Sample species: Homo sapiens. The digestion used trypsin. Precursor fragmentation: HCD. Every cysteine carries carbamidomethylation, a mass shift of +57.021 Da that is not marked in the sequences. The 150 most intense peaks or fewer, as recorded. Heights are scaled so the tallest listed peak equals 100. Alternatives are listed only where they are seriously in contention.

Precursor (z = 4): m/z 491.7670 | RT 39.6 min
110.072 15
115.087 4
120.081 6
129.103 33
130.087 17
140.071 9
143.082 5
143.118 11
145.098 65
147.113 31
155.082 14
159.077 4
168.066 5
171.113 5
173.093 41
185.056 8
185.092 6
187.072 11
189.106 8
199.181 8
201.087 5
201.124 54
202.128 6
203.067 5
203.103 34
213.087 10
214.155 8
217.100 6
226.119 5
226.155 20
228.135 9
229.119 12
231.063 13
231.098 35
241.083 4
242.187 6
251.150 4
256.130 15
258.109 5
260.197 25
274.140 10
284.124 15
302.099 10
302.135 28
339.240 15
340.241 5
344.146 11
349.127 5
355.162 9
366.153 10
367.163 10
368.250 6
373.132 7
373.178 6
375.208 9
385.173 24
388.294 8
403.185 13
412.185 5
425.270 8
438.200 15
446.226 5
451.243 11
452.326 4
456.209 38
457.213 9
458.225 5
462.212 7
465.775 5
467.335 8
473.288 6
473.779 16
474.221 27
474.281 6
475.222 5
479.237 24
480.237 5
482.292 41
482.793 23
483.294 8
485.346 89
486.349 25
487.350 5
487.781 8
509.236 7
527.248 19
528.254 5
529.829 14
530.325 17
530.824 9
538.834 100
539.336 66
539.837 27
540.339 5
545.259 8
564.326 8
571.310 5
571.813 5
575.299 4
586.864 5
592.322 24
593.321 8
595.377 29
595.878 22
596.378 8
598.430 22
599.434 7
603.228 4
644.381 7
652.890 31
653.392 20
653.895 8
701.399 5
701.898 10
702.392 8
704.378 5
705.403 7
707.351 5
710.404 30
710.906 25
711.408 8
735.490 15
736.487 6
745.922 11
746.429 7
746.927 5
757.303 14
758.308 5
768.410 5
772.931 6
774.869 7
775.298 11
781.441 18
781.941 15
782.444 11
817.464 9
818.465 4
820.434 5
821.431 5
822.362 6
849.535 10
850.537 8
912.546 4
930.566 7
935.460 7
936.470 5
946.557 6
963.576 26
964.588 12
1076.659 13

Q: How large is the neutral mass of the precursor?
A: Neutral mass: 1963.039 Da; formula: (m/z − 1.00728) × 4.

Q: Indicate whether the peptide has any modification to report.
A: No modification to report.

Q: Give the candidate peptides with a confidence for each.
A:
  TATEAADDIINNHLPKLK [99%]

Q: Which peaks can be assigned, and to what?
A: y1 (147.113), y2 (260.197), y3 (388.294), y4 (485.346), y5 (598.430), y6 (735.490), y6++ (368.250), y7 (849.535), y7++ (425.270), y8 (963.576), y8++ (482.292), y9 (1076.659), y9++ (538.834), y10++ (595.377), y11++ (652.890), y12++ (710.404), y13++ (745.922), y14++ (781.441), b2 (173.093), b3 (274.140), b4 (403.185), b5 (474.221), b6 (545.259), y1-H2O (129.103), y1-NH3 (130.087), y2-H2O (242.187), y4-H2O (467.335), y8-NH3 (946.557), y8-NH3++ (473.779), y9-NH3++ (530.325), y10-NH3++ (586.864), y11-NH3++ (644.381), y12-H2O++ (701.399), y14-NH3++ (772.931), b2-H2O (155.082), b3-H2O (256.130), b4-H2O (385.173), b5-H2O (456.209), b6-H2O (527.248), b8-H2O (757.303), a2 (145.098), a5 (446.226), int(AA-CO) (115.087), int(AA) (143.082), int(AD-CO) (159.077), int(AD) (187.072), int(EA) (201.087), int(DI-CO) (201.124), int(DD-CO) (203.067), int(TE-CO) (203.103), int(TE-H2O) (213.087), int(PK) (226.155), int(IN) (228.135), int(DI) (229.119), int(DD) (231.063), int(TE) (231.098), int(HL) (251.150), int(AAD) (258.109), int(ATE-H2O) (284.124), int(ADD) (302.099), int(ATE) (302.135), int(LPK) (339.240), int(DDI) (344.146), int(NNH) (366.153), int(LPKL) (452.326), int(INNH) (479.237), imm. H (110.072), int(DI-CO) M+1 (202.128), int(LPK) M+1 (340.241), b5-H2O M+1 (457.213), y8-NH3++ M+1 (474.281), b5 M+1 (475.222), int(INNH) M+1 (480.237), y8++ M+1 (482.793), y8++ M+2 (483.294), y4 M+1 (486.349), y4 M+2 (487.350), b6-H2O M+1 (528.254), y9-NH3++ M+1 (530.824), y9++ M+1 (539.336), y9++ M+2 (539.837), y9++ M+3 (540.339), y10++ M+1 (595.878), y10++ M+2 (596.378), y5 M+1 (599.434), y11++ M+1 (653.392), y11++ M+2 (653.895), y12++ M+1 (710.906), y12++ M+2 (711.408), y6 M+1 (736.487), y13++ M+1 (746.429), y13++ M+2 (746.927), b8-H2O M+1 (758.308), y14++ M+1 (781.941), y14++ M+2 (782.444), y7 M+1 (850.537)

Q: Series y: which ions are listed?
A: y1, y2, y3, y4, y5, y6, y7, y8, y9, y10, y11, y12, y13 and y14.

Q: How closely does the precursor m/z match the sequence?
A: The deviation from the calculated m/z of 491.7666 is +0.7 ppm.

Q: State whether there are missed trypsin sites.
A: n = 1; after K16.

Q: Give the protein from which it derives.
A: Probable imidazolonepropionase (AMDHD1, Q96NU7), residues 199 to 216.